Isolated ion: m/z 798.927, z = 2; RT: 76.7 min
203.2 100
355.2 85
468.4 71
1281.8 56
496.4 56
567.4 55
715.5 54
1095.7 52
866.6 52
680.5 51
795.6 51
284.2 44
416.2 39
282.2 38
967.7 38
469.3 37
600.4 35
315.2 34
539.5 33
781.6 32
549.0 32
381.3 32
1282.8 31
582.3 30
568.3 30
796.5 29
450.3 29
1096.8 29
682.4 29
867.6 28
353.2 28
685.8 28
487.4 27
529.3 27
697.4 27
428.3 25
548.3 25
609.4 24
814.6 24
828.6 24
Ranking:
1. DAPALVDLATGQEILA [very high]
Modified residues: none | Chemical formula: C70H117N17O25 | Calculated mass: 1595.8407 Da | Explained intensity: 46% | Bonds covered: 10 of 15 | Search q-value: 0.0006 | Neutral mass: 1595.839 Da | Order not shown by the fragments: D1-P3, G11-E13, L15-A16
Annotated peaks: y2 at 203.2 | b3 at 284.2 | b4 at 355.2 | b5 at 468.4 | b6 at 567.4 | b7 at 682.4 | b8 at 795.6 | b9 at 866.6 | b10 at 967.7 | b13 at 1281.8 | y4-NH3 at 428.3 | b5-H2O at 450.3 | b8 M+1 at 796.5 | b9 M+1 at 867.6 | b13 M+1 at 1282.8

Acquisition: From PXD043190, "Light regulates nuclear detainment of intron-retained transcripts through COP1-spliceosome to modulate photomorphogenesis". Sample origin: Arabidopsis thaliana. The sample: genotype: DCS4 overexpression (Flag tag); treatment: immunoprecipitation bait DCS4 (Flag tag). The protease here was trypsin. Acquisition: HCD on Orbitrap Fusion. The fragment scans are low resolution (about ±0.5 m/z).